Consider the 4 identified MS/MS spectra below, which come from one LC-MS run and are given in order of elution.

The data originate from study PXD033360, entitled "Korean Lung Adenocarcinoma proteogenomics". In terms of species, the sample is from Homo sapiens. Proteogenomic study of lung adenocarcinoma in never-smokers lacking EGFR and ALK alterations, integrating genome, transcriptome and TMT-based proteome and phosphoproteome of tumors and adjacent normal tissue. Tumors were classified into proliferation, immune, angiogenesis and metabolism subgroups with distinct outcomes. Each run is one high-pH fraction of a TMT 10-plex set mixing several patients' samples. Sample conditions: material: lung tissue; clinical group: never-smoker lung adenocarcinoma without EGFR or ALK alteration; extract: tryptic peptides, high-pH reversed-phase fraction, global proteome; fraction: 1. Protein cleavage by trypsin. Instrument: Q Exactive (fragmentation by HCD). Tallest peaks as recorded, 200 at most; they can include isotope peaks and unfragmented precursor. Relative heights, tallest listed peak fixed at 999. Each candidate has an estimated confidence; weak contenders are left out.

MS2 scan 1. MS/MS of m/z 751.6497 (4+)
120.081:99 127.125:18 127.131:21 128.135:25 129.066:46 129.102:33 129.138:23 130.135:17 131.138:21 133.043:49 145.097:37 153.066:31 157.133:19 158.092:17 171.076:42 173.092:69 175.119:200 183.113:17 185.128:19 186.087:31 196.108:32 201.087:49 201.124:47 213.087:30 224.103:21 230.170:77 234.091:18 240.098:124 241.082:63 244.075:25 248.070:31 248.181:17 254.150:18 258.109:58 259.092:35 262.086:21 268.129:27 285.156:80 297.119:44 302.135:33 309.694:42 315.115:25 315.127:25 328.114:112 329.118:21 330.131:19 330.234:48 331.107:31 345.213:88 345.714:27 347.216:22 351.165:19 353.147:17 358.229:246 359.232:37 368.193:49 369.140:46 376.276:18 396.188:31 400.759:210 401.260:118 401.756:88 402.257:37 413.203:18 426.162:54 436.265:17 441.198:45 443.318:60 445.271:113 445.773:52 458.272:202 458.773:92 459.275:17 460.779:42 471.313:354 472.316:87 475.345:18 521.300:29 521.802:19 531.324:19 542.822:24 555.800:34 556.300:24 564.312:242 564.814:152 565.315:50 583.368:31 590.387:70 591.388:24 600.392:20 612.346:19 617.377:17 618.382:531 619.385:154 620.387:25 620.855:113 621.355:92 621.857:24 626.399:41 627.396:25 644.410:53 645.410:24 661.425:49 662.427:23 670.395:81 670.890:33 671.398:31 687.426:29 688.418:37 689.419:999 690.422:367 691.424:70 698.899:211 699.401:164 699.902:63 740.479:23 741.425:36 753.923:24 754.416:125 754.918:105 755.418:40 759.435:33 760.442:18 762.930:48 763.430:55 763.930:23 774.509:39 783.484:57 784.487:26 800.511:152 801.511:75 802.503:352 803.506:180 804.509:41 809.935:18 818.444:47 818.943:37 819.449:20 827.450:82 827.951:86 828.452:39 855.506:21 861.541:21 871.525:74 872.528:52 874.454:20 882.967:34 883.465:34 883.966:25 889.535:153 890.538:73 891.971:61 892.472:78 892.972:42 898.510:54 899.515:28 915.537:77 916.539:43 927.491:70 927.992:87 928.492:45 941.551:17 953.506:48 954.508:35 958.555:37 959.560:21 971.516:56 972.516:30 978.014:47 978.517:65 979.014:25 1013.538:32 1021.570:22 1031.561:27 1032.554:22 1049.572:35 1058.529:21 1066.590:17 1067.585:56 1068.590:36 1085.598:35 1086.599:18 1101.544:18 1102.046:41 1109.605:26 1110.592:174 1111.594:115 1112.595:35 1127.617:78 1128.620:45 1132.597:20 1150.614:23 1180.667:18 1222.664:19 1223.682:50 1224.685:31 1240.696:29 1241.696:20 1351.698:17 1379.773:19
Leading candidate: [+229.1629]-QLFALSC[+57.0215]TAEEQGVLPDDLSGVIRR (confidence 99%)
Calculated monoisotopic mass: 3002.5698 Da
Precursor mass error: -0.0 ppm
Share of listed intensity explained: 83%
Organism: Homo sapiens
Measured neutral mass: 3002.570 Da
Explained peaks: [(175.119, "y1"), (600.392, "y5"), (687.426, "y6"), (800.511, "y7"), (400.759, "y7^2+"), (915.537, "y8"), (458.272, "y8^2+"), (1127.617, "y10"), (564.312, "y10^2+"), (1240.696, "y11"), (620.855, "y11^2+"), (670.395, "y12^2+"), (698.899, "y13^2+"), (762.930, "y14^2+"), (827.450, "y15^2+"), (891.971, "y16^2+"), (927.491, "y17^2+"), (978.014, "y18^2+"), (1101.544, "y20^2+"), (358.229, "b1"), (471.313, "b2"), (618.382, "b3"), (689.419, "b4"), (802.503, "b5"), (889.535, "b6"), (1049.572, "b7"), (1150.614, "b8"), (158.092, "y1-NH3"), (583.368, "y5-NH3"), (783.484, "y7-NH3"), (898.510, "y8-NH3"), (1013.538, "y9-NH3"), (1109.605, "y10-H2O"), (1110.592, "y10-NH3"), (555.800, "y10-NH3^2+"), (1223.682, "y11-NH3"), (612.346, "y11-NH3^2+"), (1379.773, "y13-NH3"), (753.923, "y14-H2O^2+"), (754.416, "y14-NH3^2+"), (818.444, "y15-H2O^2+"), (882.967, "y16-H2O^2+"), (871.525, "b6-H2O"), (1031.561, "b7-H2O"), (1132.597, "b8-H2O"), (330.234, "a1"), (443.318, "a2"), (590.387, "a3"), (661.425, "a4"), (774.509, "a5"), (861.541, "a6"), (1021.570, "a7"), (145.097, "int(TA-CO)"), (157.133, "int(AL-CO)"), (173.092, "int(TA)"), (183.113, "int(LS-H2O)"), (185.128, "int(AL)"), (186.087, "int(QG)"), (201.087, "int(AE)"), (201.124, "int(LS)"), (213.087, "int(PD)"), (234.091, "int(C[+57.0215]T-CO)"), (240.098, "int(EQ-H2O)"), (241.082, "int(EE-H2O)"), (244.075, "int(C[+57.0215]T-H2O)"), (248.070, "int(SC[+57.0215])"), (258.109, "int(EQ)"), (259.092, "int(EE)"), (262.086, "int(C[+57.0215]T)"), (285.156, "int(QGV)"), (297.119, "int(EQG-H2O)"), (302.135, "int(TAE)"), (315.127, "int(EQG)"), (328.114, "int(PDD)"), (330.131, "int(AEE)"), (441.198, "int(LPDD)"), (120.081, "imm. F"), (133.043, "imm. C(cam)"), (230.170, "intact tag"), (127.125, "reporter ion"), (127.131, "reporter ion"), (128.135, "reporter ion"), (129.138, "reporter ion"), (130.135, "reporter ion"), (131.138, "reporter ion"), (329.118, "int(PDD) isotope"), (359.232, "b1 isotope"), (401.260, "y7^2+ isotope"), (458.773, "y8^2+ isotope"), (459.275, "y8^2+ 2nd isotope"), (472.316, "b2 isotope"), (556.300, "y10-NH3^2+ isotope"), (564.814, "y10^2+ isotope"), (565.315, "y10^2+ 2nd isotope"), (591.388, "a3 isotope"), (619.385, "b3 isotope"), (620.387, "b3 2nd isotope"), (621.355, "y11^2+ isotope"), (621.857, "y11^2+ 2nd isotope"), (662.427, "a4 isotope"), (690.422, "b4 isotope"), (691.424, "b4 2nd isotope"), (699.401, "y13^2+ isotope"), (699.902, "y13^2+ 2nd isotope"), (754.918, "y14-NH3^2+ isotope"), (755.418, "y14-NH3^2+ 2nd isotope"), (763.430, "y14^2+ isotope"), (763.930, "y14^2+ 2nd isotope"), (784.487, "y7-NH3 isotope"), (801.511, "y7 isotope"), (803.506, "b5 isotope"), (804.509, "b5 2nd isotope"), (818.943, "y15-H2O^2+ isotope"), (819.449, "y15-H2O^2+ 2nd isotope"), (827.951, "y15^2+ isotope"), (828.452, "y15^2+ 2nd isotope"), (872.528, "b6-H2O isotope"), (883.465, "y16-H2O^2+ isotope"), (883.966, "y16-H2O^2+ 2nd isotope"), (890.538, "b6 isotope"), (892.472, "y16^2+ isotope"), (892.972, "y16^2+ 2nd isotope"), (899.515, "y8-NH3 isotope"), (916.539, "y8 isotope"), (927.992, "y17^2+ isotope"), (928.492, "y17^2+ 2nd isotope"), (978.517, "y18^2+ isotope"), (979.014, "y18^2+ 2nd isotope"), (1102.046, "y20^2+ isotope"), (1111.594, "y10-NH3 isotope"), (1112.595, "y10-NH3 2nd isotope"), (1128.620, "y10 isotope"), (1224.685, "y11-NH3 isotope"), (1241.696, "y11 isotope")]

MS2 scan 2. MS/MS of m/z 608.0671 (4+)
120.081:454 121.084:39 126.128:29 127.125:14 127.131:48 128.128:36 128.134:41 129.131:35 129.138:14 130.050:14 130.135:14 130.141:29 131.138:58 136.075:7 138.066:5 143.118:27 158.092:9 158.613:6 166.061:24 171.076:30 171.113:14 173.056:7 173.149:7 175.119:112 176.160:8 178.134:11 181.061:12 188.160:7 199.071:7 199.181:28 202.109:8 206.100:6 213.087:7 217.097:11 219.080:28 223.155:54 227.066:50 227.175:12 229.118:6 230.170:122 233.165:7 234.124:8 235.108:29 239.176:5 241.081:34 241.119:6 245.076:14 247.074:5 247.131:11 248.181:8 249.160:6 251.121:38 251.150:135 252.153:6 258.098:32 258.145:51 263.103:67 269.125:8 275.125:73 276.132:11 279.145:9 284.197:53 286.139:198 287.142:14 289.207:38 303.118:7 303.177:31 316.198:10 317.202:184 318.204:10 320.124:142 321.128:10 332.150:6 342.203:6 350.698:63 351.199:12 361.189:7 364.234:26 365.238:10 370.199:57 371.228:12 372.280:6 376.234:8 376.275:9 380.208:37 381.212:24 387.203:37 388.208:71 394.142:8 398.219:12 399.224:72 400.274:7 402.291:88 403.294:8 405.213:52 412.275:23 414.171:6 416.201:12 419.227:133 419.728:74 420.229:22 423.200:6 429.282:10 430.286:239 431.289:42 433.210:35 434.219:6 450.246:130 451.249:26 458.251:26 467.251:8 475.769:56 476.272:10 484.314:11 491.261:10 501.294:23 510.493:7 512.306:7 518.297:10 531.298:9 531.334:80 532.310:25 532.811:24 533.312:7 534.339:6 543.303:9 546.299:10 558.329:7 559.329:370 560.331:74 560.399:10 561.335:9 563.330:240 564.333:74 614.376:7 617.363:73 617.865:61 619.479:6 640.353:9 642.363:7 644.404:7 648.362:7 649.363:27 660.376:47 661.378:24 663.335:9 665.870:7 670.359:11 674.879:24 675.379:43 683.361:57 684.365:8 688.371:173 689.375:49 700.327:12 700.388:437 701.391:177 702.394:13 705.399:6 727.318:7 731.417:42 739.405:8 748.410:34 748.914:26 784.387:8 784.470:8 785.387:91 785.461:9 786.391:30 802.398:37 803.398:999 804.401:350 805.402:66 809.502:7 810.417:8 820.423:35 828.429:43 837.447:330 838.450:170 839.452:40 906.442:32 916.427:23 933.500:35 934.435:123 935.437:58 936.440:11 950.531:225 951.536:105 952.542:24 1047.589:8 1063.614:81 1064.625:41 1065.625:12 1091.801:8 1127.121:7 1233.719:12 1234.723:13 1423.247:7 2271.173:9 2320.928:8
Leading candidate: [+229.1629]-SLEEDMFDGLILHHLFQR (confidence 99%)
Calculated monoisotopic mass: 2428.2412 Da
Precursor mass error: -0.8 ppm
Share of listed intensity explained: 88%
Organism: Homo sapiens
Measured neutral mass: 2428.239 Da
Explained peaks: [(175.119, "y1"), (303.177, "y2"), (450.246, "y3"), (563.330, "y4"), (700.388, "y5"), (350.698, "y5^2+"), (837.447, "y6"), (419.227, "y6^2+"), (950.531, "y7"), (475.769, "y7^2+"), (1063.614, "y8"), (532.310, "y8^2+"), (1233.719, "y10"), (617.363, "y10^2+"), (674.879, "y11^2+"), (748.410, "y12^2+"), (317.202, "b1"), (430.286, "b2"), (559.329, "b3"), (688.371, "b4"), (803.398, "b5"), (934.435, "b6"), (158.092, "y1-NH3"), (546.299, "y4-NH3"), (683.361, "y5-NH3"), (820.423, "y6-NH3"), (933.500, "y7-NH3"), (467.251, "y7-NH3^2+"), (665.870, "y11-H2O^2+"), (739.405, "y12-H2O^2+"), (412.275, "b2-H2O"), (670.359, "b4-H2O"), (785.387, "b5-H2O"), (916.427, "b6-H2O"), (289.207, "a1"), (402.291, "a2"), (531.334, "a3"), (660.376, "a4"), (906.442, "a6"), (810.417, "precursor^3+"), (143.118, "int(GL-CO)"), (171.113, "int(GL)"), (173.056, "int(DG)"), (199.181, "int(LI-CO)"), (219.080, "int(DM-CO)"), (223.155, "int(LH-CO)"), (227.066, "int(ED-H2O)"), (227.175, "int(LI)"), (235.108, "int(FD-CO)"), (245.076, "int(ED)"), (247.074, "int(DM)"), (247.131, "int(HH-CO)"), (251.150, "int(LH)"), (263.103, "int(FD)"), (275.125, "int(HH)"), (276.132, "int(FQ)"), (284.197, "int(GLI)"), (286.139, "int(DGL)"), (320.124, "int(FDG)"), (364.234, "int(ILH)"), (388.208, "int(LHH)"), (394.142, "int(DMF)"), (398.219, "int(HLF)"), (399.224, "int(DGLI)"), (433.210, "int(FDGL)"), (501.294, "int(ILHH)"), (120.081, "imm. F"), (230.170, "intact tag"), (126.128, "reporter ion"), (127.125, "reporter ion"), (127.131, "reporter ion"), (128.128, "reporter ion"), (128.134, "reporter ion"), (129.131, "reporter ion"), (129.138, "reporter ion"), (130.135, "reporter ion"), (130.141, "reporter ion"), (131.138, "reporter ion"), (121.084, "imm. F isotope"), (252.153, "int(LH) isotope"), (287.142, "int(DGL) isotope"), (318.204, "b1 isotope"), (321.128, "int(FDG) isotope"), (351.199, "y5^2+ isotope"), (365.238, "int(ILH) isotope"), (403.294, "a2 isotope"), (419.728, "y6^2+ isotope"), (420.229, "y6^2+ 2nd isotope"), (431.289, "b2 isotope"), (451.249, "y3 isotope"), (476.272, "y7^2+ isotope"), (532.811, "y8^2+ isotope"), (533.312, "y8^2+ 2nd isotope"), (560.331, "b3 isotope"), (561.335, "b3 2nd isotope"), (564.333, "y4 isotope"), (617.865, "y10^2+ isotope"), (661.378, "a4 isotope"), (684.365, "y5-NH3 isotope"), (689.375, "b4 isotope"), (701.391, "y5 isotope"), (702.394, "y5 2nd isotope"), (748.914, "y12^2+ isotope"), (786.391, "b5-H2O isotope"), (804.401, "b5 isotope"), (805.402, "b5 2nd isotope"), (838.450, "y6 isotope"), (839.452, "y6 2nd isotope"), (935.437, "b6 isotope"), (936.440, "b6 2nd isotope"), (951.536, "y7 isotope"), (952.542, "y7 2nd isotope"), (1064.625, "y8 isotope"), (1065.625, "y8 2nd isotope"), (1234.723, "y10 isotope")]

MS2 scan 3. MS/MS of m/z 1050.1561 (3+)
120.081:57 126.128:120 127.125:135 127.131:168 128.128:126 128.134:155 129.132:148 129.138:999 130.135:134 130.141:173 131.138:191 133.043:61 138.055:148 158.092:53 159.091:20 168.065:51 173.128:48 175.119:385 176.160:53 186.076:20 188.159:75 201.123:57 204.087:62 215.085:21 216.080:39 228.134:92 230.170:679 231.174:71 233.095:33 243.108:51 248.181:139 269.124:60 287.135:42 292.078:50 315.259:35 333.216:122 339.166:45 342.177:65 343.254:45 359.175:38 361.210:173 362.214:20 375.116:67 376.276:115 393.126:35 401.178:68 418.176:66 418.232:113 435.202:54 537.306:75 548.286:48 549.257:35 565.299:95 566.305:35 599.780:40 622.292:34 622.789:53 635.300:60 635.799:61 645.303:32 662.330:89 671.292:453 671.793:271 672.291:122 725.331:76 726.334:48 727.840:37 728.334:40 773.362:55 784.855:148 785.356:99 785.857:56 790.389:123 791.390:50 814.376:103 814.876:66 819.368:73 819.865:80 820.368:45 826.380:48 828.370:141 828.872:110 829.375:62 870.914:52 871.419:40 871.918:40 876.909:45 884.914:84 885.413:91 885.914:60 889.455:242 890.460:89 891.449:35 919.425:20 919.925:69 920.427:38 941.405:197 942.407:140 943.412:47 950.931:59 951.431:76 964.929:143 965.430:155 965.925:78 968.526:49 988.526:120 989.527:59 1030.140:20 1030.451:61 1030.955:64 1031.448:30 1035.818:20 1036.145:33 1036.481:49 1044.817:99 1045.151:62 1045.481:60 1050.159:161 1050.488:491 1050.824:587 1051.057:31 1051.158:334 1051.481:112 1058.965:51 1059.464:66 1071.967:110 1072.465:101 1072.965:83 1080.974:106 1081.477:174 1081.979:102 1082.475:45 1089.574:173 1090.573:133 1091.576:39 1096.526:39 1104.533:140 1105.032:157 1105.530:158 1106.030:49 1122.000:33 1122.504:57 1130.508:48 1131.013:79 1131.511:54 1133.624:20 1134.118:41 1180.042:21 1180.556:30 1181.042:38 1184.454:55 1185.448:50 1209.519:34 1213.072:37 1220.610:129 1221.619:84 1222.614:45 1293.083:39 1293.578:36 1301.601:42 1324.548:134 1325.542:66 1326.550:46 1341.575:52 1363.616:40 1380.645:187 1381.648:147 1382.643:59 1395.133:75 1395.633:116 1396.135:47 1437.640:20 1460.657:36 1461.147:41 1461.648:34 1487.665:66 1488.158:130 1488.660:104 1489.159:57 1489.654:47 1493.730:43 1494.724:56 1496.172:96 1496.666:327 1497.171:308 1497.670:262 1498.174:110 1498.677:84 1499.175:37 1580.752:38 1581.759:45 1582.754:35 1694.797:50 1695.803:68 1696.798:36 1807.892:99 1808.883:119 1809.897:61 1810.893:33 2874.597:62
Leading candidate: [+229.1629]-MGFC[+57.0215]TDREDINSLC[+57.0215]MTVVQNLMER (confidence 99%)
Calculated monoisotopic mass: 3147.4483 Da
Precursor mass error: -0.6 ppm
Share of listed intensity explained: 76%
Organism: Homo sapiens
Measured neutral mass: 3147.446 Da
Explained peaks: [(175.119, "y1"), (435.202, "y3"), (548.286, "y4"), (662.330, "y5"), (790.389, "y6"), (889.455, "y7"), (988.526, "y8"), (1089.574, "y9"), (1220.610, "y10"), (1380.645, "y11"), (1493.730, "y12"), (1580.752, "y13"), (1694.797, "y14"), (1807.892, "y15"), (1104.533, "y18^2+"), (361.210, "b1"), (418.232, "b2"), (565.299, "b3"), (725.331, "b4"), (826.380, "b5"), (941.405, "b6"), (549.257, "b7^2+"), (1341.575, "b9"), (671.292, "b9^2+"), (727.840, "b10^2+"), (784.855, "b11^2+"), (828.370, "b12^2+"), (884.914, "b13^2+"), (964.929, "b14^2+"), (1030.451, "b15^2+"), (1080.974, "b16^2+"), (1130.508, "b17^2+"), (1180.042, "b18^2+"), (1487.665, "b23^2+"), (158.092, "y1-NH3"), (287.135, "y2-NH3"), (418.176, "y3-NH3"), (645.303, "y5-NH3"), (773.362, "y6-NH3"), (1363.616, "y11-NH3"), (1209.519, "b8-NH3"), (1324.548, "b9-NH3"), (1437.640, "b10-NH3"), (819.368, "b12-H2O^2+"), (819.865, "b12-NH3^2+"), (1071.967, "b16-H2O^2+"), (1122.000, "b17-NH3^2+"), (333.216, "a1"), (537.306, "a3"), (1050.159, "precursor^3+"), (173.128, "int(SL-CO)"), (201.123, "int(SL)"), (215.085, "int(MT-H2O)"), (228.134, "int(IN)"), (233.095, "int(MT)"), (243.108, "int(QN)"), (292.078, "int(C[+57.0215]M)"), (342.177, "int(VQN)"), (359.175, "int(NLM)"), (375.116, "int(C[+57.0215]MT-H2O)"), (393.126, "int(C[+57.0215]MT)"), (401.178, "int(DRE)"), (120.081, "imm. F"), (133.043, "imm. C(cam)"), (230.170, "intact tag"), (126.128, "reporter ion"), (127.125, "reporter ion"), (127.131, "reporter ion"), (128.128, "reporter ion"), (128.134, "reporter ion"), (129.132, "reporter ion"), (129.138, "reporter ion"), (130.135, "reporter ion"), (130.141, "reporter ion"), (131.138, "reporter ion"), (231.174, "intact tag isotope"), (362.214, "b1 isotope"), (566.305, "b3 isotope"), (671.793, "b9^2+ isotope"), (672.291, "b9^2+ 2nd isotope"), (726.334, "b4 isotope"), (785.356, "b11^2+ isotope"), (785.857, "b11^2+ 2nd isotope"), (791.390, "y6 isotope"), (820.368, "b12-NH3^2+ isotope"), (828.872, "b12^2+ isotope"), (829.375, "b12^2+ 2nd isotope"), (885.413, "b13^2+ isotope"), (885.914, "b13^2+ 2nd isotope"), (890.460, "y7 isotope"), (942.407, "b6 isotope"), (943.412, "b6 2nd isotope"), (965.430, "b14^2+ isotope"), (965.925, "b14^2+ 2nd isotope"), (989.527, "y8 isotope"), (1030.955, "b15^2+ isotope"), (1031.448, "b15^2+ 2nd isotope"), (1050.488, "precursor^3+ isotope"), (1050.824, "precursor^3+ 2nd isotope"), (1051.158, "precursor^3+ 3rd isotope"), (1072.465, "b16-H2O^2+ isotope"), (1072.965, "b16-H2O^2+ 2nd isotope"), (1081.477, "b16^2+ isotope"), (1081.979, "b16^2+ 2nd isotope"), (1082.475, "b16^2+ 3rd isotope"), (1090.573, "y9 isotope"), (1091.576, "y9 2nd isotope"), (1105.032, "y18^2+ isotope"), (1105.530, "y18^2+ 2nd isotope"), (1106.030, "y18^2+ 3rd isotope"), (1122.504, "b17-NH3^2+ isotope"), (1131.013, "b17^2+ isotope"), (1131.511, "b17^2+ 2nd isotope"), (1221.619, "y10 isotope"), (1222.614, "y10 2nd isotope"), (1325.542, "b9-NH3 isotope"), (1326.550, "b9-NH3 2nd isotope"), (1381.648, "y11 isotope"), (1382.643, "y11 2nd isotope"), (1488.158, "b23^2+ isotope"), (1488.660, "b23^2+ 2nd isotope"), (1489.159, "b23^2+ 3rd isotope"), (1494.724, "y12 isotope"), (1581.759, "y13 isotope"), (1582.754, "y13 2nd isotope"), (1695.803, "y14 isotope"), (1696.798, "y14 2nd isotope"), (1808.883, "y15 isotope"), (1809.897, "y15 2nd isotope"), (1810.893, "y15 3rd isotope")]

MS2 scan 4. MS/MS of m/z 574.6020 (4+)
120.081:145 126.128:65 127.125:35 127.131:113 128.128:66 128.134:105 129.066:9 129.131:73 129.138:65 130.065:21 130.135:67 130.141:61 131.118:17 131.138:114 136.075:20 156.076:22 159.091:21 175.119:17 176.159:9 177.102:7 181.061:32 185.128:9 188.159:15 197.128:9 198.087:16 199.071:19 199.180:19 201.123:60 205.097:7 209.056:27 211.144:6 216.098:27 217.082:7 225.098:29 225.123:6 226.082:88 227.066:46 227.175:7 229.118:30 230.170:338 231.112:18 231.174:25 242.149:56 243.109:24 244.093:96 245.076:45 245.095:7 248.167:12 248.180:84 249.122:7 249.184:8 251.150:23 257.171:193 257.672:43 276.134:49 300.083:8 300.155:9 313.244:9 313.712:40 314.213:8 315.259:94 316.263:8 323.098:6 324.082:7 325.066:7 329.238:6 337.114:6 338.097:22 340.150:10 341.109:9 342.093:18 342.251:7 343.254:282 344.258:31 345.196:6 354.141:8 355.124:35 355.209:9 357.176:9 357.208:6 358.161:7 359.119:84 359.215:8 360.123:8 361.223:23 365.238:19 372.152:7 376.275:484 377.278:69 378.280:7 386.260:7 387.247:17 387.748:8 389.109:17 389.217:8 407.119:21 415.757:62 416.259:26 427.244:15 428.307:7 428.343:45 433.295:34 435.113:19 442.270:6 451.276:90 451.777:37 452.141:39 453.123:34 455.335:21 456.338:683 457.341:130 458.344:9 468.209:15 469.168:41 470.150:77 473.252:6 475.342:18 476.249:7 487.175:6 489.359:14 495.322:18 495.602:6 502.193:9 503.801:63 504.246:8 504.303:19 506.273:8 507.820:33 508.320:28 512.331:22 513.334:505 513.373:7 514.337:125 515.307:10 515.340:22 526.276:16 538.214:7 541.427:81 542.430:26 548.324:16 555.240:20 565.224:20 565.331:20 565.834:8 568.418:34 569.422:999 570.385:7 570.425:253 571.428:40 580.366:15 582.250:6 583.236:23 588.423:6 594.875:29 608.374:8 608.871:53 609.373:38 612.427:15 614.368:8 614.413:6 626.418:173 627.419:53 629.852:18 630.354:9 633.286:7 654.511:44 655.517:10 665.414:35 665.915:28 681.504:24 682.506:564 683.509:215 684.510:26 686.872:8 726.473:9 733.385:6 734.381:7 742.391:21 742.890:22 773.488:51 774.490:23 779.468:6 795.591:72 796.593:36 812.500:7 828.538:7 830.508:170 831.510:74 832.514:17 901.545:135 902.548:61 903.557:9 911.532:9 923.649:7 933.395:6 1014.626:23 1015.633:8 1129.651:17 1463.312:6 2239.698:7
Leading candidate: [+229.1629]-LLIIIQNEDIAGFIHK[+229.1629] (confidence 99%)
Calculated monoisotopic mass: 2294.3768 Da
Precursor mass error: +0.9 ppm
Share of listed intensity explained: 84%
Organism: Homo sapiens
Measured neutral mass: 2294.379 Da
Explained peaks: [(376.275, "y1"), (513.334, "y2"), (257.171, "y2^2+"), (626.418, "y3"), (313.712, "y3^2+"), (773.488, "y4"), (387.247, "y4^2+"), (830.508, "y5"), (415.757, "y5^2+"), (901.545, "y6"), (451.276, "y6^2+"), (1014.626, "y7"), (507.820, "y7^2+"), (1129.651, "y8"), (565.331, "y8^2+"), (629.852, "y9^2+"), (686.872, "y10^2+"), (343.254, "b1"), (456.338, "b2"), (569.422, "b3"), (682.506, "b4"), (795.591, "b5"), (923.649, "b6"), (495.322, "y2-H2O"), (742.391, "y11-NH3^2+"), (911.532, "y14-H2O^2+"), (315.259, "a1"), (428.343, "a2"), (541.427, "a3"), (654.511, "a4"), (129.066, "int(AG)"), (177.102, "int(GF-CO)"), (185.128, "int(IA)"), (199.180, "int(LI-CO)"), (201.123, "int(DI-CO)"), (205.097, "int(GF)"), (216.098, "int(NE-CO)"), (217.082, "int(ED-CO)"), (226.082, "int(NE-H2O)"), (227.066, "int(ED-H2O)"), (227.175, "int(LI)"), (229.118, "int(DI)"), (242.149, "int(IQ)"), (243.109, "int(QN)"), (244.093, "int(NE)"), (245.076, "int(ED)"), (251.150, "int(IH)"), (276.134, "int(AGF)"), (300.155, "int(DIA)"), (340.150, "int(EDI-H2O)"), (341.109, "int(NED-H2O)"), (354.141, "int(QNE-H2O)"), (357.176, "int(DIAG)"), (358.161, "int(EDI)"), (359.119, "int(NED)"), (372.152, "int(QNE)"), (389.217, "int(IAGF)"), (487.175, "int(QNED)"), (120.081, "imm. F"), (230.170, "intact tag"), (126.128, "reporter ion"), (127.125, "reporter ion"), (127.131, "reporter ion"), (128.128, "reporter ion"), (128.134, "reporter ion"), (129.131, "reporter ion"), (129.138, "reporter ion"), (130.135, "reporter ion"), (130.141, "reporter ion"), (131.138, "reporter ion"), (231.174, "intact tag isotope"), (245.095, "int(NE) isotope"), (257.672, "y2^2+ isotope"), (314.213, "y3^2+ isotope"), (316.263, "a1 isotope"), (344.258, "b1 isotope"), (360.123, "int(NED) isotope"), (377.278, "y1 isotope"), (378.280, "y1 2nd isotope"), (387.748, "y4^2+ isotope"), (416.259, "y5^2+ isotope"), (451.777, "y6^2+ isotope"), (457.341, "b2 isotope"), (458.344, "b2 2nd isotope"), (508.320, "y7^2+ isotope"), (514.337, "y2 isotope"), (515.340, "y2 2nd isotope"), (542.430, "a3 isotope"), (565.834, "y8^2+ isotope"), (570.425, "b3 isotope"), (571.428, "b3 2nd isotope"), (627.419, "y3 isotope"), (630.354, "y9^2+ isotope"), (655.517, "a4 isotope"), (683.509, "b4 isotope"), (684.510, "b4 2nd isotope"), (742.890, "y11-NH3^2+ isotope"), (774.490, "y4 isotope"), (796.593, "b5 isotope"), (831.510, "y5 isotope"), (832.514, "y5 2nd isotope"), (902.548, "y6 isotope"), (903.557, "y6 2nd isotope"), (1015.633, "y7 isotope")]